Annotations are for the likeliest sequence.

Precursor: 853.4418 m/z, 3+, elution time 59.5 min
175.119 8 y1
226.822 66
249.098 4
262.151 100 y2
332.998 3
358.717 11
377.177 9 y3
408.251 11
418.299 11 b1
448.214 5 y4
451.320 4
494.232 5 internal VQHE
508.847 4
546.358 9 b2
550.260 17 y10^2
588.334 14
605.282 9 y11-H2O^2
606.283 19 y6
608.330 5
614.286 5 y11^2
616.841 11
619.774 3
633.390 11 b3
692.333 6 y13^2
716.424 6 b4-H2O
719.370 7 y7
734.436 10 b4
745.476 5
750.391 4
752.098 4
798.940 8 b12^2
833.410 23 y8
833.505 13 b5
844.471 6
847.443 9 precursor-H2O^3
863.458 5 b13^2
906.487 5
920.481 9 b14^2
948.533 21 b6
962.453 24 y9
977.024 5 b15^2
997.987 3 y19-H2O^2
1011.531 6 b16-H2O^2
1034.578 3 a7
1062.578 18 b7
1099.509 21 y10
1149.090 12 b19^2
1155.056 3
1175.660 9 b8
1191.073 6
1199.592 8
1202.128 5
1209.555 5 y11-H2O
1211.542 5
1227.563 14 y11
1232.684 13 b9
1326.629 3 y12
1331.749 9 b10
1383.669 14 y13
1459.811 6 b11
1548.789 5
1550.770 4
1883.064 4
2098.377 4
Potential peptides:
- (tmtpro)-LQSTVDNLGVQHENISAAN(deam)SR	firm
Molecular formula: C100[13C]7H177N31[15N]2O39
Precursor mass error: -0.8 ppm
Share of listed intensity explained: 71%
Residues whose order the peaks leave open: S16-A17

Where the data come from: Proteins were subjected to digestion with trypsin. What were the spectra measured on? Orbitrap Fusion Lumos.